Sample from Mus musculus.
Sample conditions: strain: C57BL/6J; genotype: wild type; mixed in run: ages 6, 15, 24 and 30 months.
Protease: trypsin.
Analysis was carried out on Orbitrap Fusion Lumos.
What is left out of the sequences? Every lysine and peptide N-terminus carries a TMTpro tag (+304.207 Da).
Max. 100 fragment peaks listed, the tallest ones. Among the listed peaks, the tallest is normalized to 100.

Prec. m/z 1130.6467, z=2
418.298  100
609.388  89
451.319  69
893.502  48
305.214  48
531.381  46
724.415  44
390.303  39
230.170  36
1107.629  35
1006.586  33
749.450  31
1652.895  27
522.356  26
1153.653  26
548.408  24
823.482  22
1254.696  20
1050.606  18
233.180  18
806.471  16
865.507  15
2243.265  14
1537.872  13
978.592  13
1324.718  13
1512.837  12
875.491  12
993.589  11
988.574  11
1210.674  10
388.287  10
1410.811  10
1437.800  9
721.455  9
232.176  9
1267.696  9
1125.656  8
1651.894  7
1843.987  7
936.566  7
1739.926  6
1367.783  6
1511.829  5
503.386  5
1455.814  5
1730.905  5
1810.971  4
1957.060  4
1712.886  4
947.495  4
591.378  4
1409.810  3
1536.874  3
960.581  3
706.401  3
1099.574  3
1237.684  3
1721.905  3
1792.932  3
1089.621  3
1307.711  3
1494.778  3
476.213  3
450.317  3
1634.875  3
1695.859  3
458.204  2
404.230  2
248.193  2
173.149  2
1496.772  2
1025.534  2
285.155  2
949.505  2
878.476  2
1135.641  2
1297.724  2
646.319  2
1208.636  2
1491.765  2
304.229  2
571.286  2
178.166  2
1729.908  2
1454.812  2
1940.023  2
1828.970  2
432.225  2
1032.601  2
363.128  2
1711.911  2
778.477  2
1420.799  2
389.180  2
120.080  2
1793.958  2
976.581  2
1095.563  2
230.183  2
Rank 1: LLW[+31.9898]GSLFGGGLVDSAK
Probability: 0.90
Modified residues: dioxidation on W3; Molecular formula: C92[13C]14H168N20[15N]4O29; Matched intensity: 76%; Bond coverage: 15 of 15; Protein: Ryanodine receptor 1 (Ryr1, E9PZQ0); Protein positions: 4354-4369; Species: Mus musculus; Measured neutral mass: 2259.279 Da; Order not shown by the fragments: none
What each peak is: 120.08 (Imm-F) | 285.16 (internal GGGL) | 305.21 (cleaved tag) | 363.13 (internal W[+31.9898]GS) | 389.18 (internal LW[+31.9898]G) | 390.30 (a1) | 418.30 (b1) | 451.32 (y1) | 476.21 (internal LW[+31.9898]GS) | 503.39 (a2) | 522.36 (y2) | 531.38 (b2) | 591.38 (y3-H2O) | 609.39 (y3) | 706.40 (y4-H2O) | 721.46 (a3) | 724.42 (y4) | 749.45 (b3) | 778.48 (a4) | 806.47 (b4) | 823.48 (y5) | 865.51 (a5) | 875.49 (b5-H2O) | 893.50 (b5) | 936.57 (y6) | 978.59 (a6) | 988.57 (b6-H2O) | 993.59 (y7) | 1006.59 (b6) | 1032.60 (y8-H2O) | 1050.61 (y8) | 1089.62 (y9-H2O) | 1107.63 (y9) | 1125.66 (a7) | 1135.64 (b7-H2O) | 1153.65 (b7) | 1210.67 (b8) | 1254.70 (y10) | 1267.70 (b9) | 1324.72 (b10) | 1367.78 (y11) | 1409.81 (a11) | 1437.80 (b11) | 1454.81 (y12) | 1511.83 (y13) | 1536.87 (b12) | 1651.89 (b13) | 1712.89 (y14-NH3) | 1729.91 (y14)